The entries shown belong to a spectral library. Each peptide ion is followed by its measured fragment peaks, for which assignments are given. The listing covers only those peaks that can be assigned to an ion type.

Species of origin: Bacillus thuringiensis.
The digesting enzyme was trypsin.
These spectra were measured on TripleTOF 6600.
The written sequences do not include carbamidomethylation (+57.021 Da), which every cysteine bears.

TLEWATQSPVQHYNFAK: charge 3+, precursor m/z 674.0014
BEGIN PEAKS
[101.071, 242] [imm(Q)],
[120.081, 140] [imm(F)],
[129.103, 134] [y1-H2O],
[136.074, 160] [imm(Y)],
[147.114, 329] [y1],
[159.090, 130] [imm(W)],
[187.145, 999] [a2],
[215.139, 454] [b2],
[230.115, 100] [internal-TQ],
[298.117, 144] [internal-EW-H2O],
[301.132, 129] [internal-HY],
[316.130, 100] [internal-EW],
[317.145, 140] [internal-TQS],
[325.189, 90] [internal-PVQ],
[344.181, 319] [b3],
[365.216, 120] [y3],
[479.262, 90] [y4],
[642.328, 266] [y5],
[779.383, 223] [y6],
[907.442, 159] [y7],
[1103.563, 594] [y9],
[1190.595, 493] [y10],
[1301.626, 129] [y11-NH3],
[1318.659, 119] [y11],
[1419.700, 348] [y12],
[1490.743, 337] [y13],
[1676.820, 208] [y14],
[1787.841, 150] [y15-H2O],
[1805.855, 205] [y15]
END PEAKS
Probability correct: 0.99

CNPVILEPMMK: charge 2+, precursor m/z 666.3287
BEGIN PEAKS
[275.082, 634] [b2],
[506.246, 999] [y4],
[584.292, 317] [b5],
[635.289, 423] [y5],
[748.386, 212] [y6],
[809.388, 212] [b7-NH3],
[861.460, 585] [y7],
[960.520, 212] [y8],
[1057.566, 476] [y9]
END PEAKS
Probability correct: 0.99

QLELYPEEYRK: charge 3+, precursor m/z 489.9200
BEGIN PEAKS
[101.072, 36] [a1],
[102.055, 77] [imm(E)],
[136.075, 375] [imm(Y)],
[214.153, 54] [a2],
[224.139, 36] [b2-H2O],
[225.125, 41] [b2-NH3],
[227.102, 36] [internal-PE],
[243.134, 107] [internal-LE],
[353.181, 87] [b3-H2O],
[354.168, 81] [b3-NH3],
[371.194, 69] [b3],
[466.268, 320] [y3],
[467.254, 176] [b4-NH3],
[483.913, 50] [prec-H2O³⁺],
[577.302, 41] [y4-H2O],
[595.314, 181] [y4],
[629.328, 209] [b5-H2O],
[706.347, 51] [y5-H2O],
[724.358, 210] [y5],
[821.411, 999] [y6],
[984.468, 54] [b8-H2O],
[984.481, 194] [y7],
[1208.587, 54] [y9-H2O],
[1226.603, 74] [y9]
END PEAKS
Probability correct: 0.99

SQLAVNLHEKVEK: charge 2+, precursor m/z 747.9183
BEGIN PEAKS
[110.071, 53] [imm(H)],
[129.102, 182] [y1-H2O],
[130.086, 106] [y1-NH3],
[216.097, 317] [b2],
[258.141, 71] [y2-H2O],
[329.180, 170] [b3],
[400.220, 127] [b4],
[499.284, 45] [b5],
[632.355, 81] [y5],
[769.428, 83] [y6],
[882.499, 107] [y7],
[996.550, 180] [y8],
[1095.612, 200] [y9],
[1149.611, 52] [y10-NH3],
[1166.647, 179] [y10],
[1219.683, 63] [b11],
[1279.724, 115] [y11],
[1494.821, 999] [prec]
END PEAKS
Probability correct: 0.99

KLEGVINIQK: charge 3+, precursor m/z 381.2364
BEGIN PEAKS
[129.103, 86] [y1-H2O],
[130.089, 29] [y1-NH3],
[147.114, 35] [y1],
[200.141, 62] [internal-IN-CO],
[214.190, 17] [a2],
[228.137, 74] [internal-IN],
[257.161, 51] [y2-H2O],
[258.146, 140] [y2-NH3],
[275.174, 134] [y2],
[299.687, 17] [y5-NH3²⁺],
[341.221, 18] [internal-INI],
[369.211, 21] [b7-NH3²⁺],
[371.227, 64] [b3],
[388.258, 125] [y3],
[410.238, 38] [b4-H2O],
[411.228, 20] [b4-NH3],
[428.253, 240] [b4],
[485.271, 113] [y4-NH3],
[499.325, 157] [a5],
[502.302, 613] [y4],
[509.318, 52] [b5-H2O],
[510.300, 26] [b5-NH3],
[527.323, 999] [b5],
[598.365, 70] [y5-NH3],
[612.415, 23] [a6],
[615.386, 240] [y5],
[622.395, 12] [b6-H2O],
[640.411, 112] [b6],
[737.433, 18] [b7-NH3],
[754.453, 58] [b7]
END PEAKS
Probability correct: 0.99